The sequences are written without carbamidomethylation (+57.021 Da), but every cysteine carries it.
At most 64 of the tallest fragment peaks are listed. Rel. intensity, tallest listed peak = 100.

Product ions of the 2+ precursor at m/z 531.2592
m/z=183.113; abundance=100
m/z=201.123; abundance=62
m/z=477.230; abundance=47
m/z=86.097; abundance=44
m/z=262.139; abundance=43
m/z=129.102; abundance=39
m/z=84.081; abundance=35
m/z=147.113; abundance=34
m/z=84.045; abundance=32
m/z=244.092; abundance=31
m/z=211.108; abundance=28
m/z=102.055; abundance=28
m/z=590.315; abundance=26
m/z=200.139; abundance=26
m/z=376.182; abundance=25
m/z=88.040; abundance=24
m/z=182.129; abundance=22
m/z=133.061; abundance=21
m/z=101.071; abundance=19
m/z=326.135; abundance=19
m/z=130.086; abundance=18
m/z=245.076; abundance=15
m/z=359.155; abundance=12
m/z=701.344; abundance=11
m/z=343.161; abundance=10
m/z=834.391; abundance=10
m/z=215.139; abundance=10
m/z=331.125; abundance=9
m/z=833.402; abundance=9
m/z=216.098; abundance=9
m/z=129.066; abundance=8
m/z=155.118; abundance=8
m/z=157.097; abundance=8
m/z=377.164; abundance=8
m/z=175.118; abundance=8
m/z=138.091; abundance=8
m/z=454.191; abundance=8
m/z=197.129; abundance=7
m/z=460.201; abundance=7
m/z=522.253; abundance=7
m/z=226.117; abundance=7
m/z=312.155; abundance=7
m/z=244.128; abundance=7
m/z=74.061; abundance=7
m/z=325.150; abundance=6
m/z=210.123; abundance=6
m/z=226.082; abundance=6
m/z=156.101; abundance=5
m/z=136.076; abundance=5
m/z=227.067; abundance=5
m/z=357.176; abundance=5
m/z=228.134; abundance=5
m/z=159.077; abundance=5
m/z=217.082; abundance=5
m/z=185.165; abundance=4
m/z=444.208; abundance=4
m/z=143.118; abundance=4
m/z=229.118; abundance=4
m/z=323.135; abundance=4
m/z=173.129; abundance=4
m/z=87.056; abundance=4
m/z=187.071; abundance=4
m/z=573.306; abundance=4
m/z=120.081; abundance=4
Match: QVDQ[Deamidated]LTNDK [90%]; or QVDQLTNDK as its M+1 isotope [5%]
Molecular formula: C43H72N12O19; Theoretical neutral mass: 1060.5037 Da; Precursor error: +0.2 ppm; Matched intensity: 61%; Backbone bonds with an ion: 7 of 8; Order taken from the database: Q1-V2
What each peak is (first sequence):
m/z=183.113; abundance=100; id=?
m/z=201.123; abundance=62; id=?
m/z=477.230; abundance=47; id=y4
m/z=86.097; abundance=44; id=immonium L/I
m/z=262.139; abundance=43; id=y2
m/z=129.102; abundance=39; id=y1-H2O
m/z=84.081; abundance=35; id=immonium K-NH3
m/z=147.113; abundance=34; id=y1
m/z=84.045; abundance=32; id=immonium Q-NH3
m/z=244.092; abundance=31; id=?
m/z=211.108; abundance=28; id=b2-NH3
m/z=102.055; abundance=28; id=?
m/z=590.315; abundance=26; id=y5
m/z=200.139; abundance=26; id=a2
m/z=376.182; abundance=25; id=y3
m/z=88.040; abundance=24; id=immonium D
m/z=182.129; abundance=22; id=?
m/z=133.061; abundance=21; id=?
m/z=101.071; abundance=19; id=a1
m/z=326.135; abundance=19; id=b3-NH3
m/z=130.086; abundance=18; id=y1-NH3
m/z=245.076; abundance=15; id=internal-DQ[Deamidated]
m/z=359.155; abundance=12; id=y3-NH3
m/z=701.344; abundance=11; id=y6-H2O
m/z=343.161; abundance=10; id=b3
m/z=834.391; abundance=10; id=y7
m/z=215.139; abundance=10; id=internal-LT
m/z=331.125; abundance=9; id=internal-TND
m/z=833.402; abundance=9; id=?
m/z=216.098; abundance=9; id=internal-TN
m/z=129.066; abundance=8; id=?
m/z=155.118; abundance=8; id=?
m/z=157.097; abundance=8; id=?
m/z=377.164; abundance=8; id=?
m/z=175.118; abundance=8; id=?
m/z=138.091; abundance=8; id=?
m/z=454.191; abundance=8; id=b4-H2O
m/z=197.129; abundance=7; id=internal-LT-H2O
m/z=460.201; abundance=7; id=y4-NH3
m/z=522.253; abundance=7; id=prec-H2O++
m/z=226.117; abundance=7; id=?
m/z=312.155; abundance=7; id=?
m/z=244.128; abundance=7; id=y2-H2O
m/z=74.061; abundance=7; id=immonium T
m/z=325.150; abundance=6; id=b3-H2O
m/z=210.123; abundance=6; id=b2-H2O
m/z=226.082; abundance=6; id=?
m/z=156.101; abundance=5; id=?
m/z=136.076; abundance=5; id=?
m/z=227.067; abundance=5; id=?
m/z=357.176; abundance=5; id=?
m/z=228.134; abundance=5; id=b2
m/z=159.077; abundance=5; id=?
m/z=217.082; abundance=5; id=internal-DQ[Deamidated]-CO
m/z=185.165; abundance=4; id=?
m/z=444.208; abundance=4; id=internal-LTND
m/z=143.118; abundance=4; id=?
m/z=229.118; abundance=4; id=?
m/z=323.135; abundance=4; id=?
m/z=173.129; abundance=4; id=?
m/z=87.056; abundance=4; id=immonium N
m/z=187.071; abundance=4; id=?
m/z=573.306; abundance=4; id=?
m/z=120.081; abundance=4; id=?

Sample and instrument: The sample was prepared from Homo sapiens. Sample details: material: lymph node metastasis tissue; clinical group: metastatic melanoma; extract: tryptic peptides, SCX fractionated; method: nano-LC C18, Q Exactive top10 DDA; fraction: SCX fraction 40 mM KCl. Protein digestion was performed with trypsin. Fragmentation was done with HCD.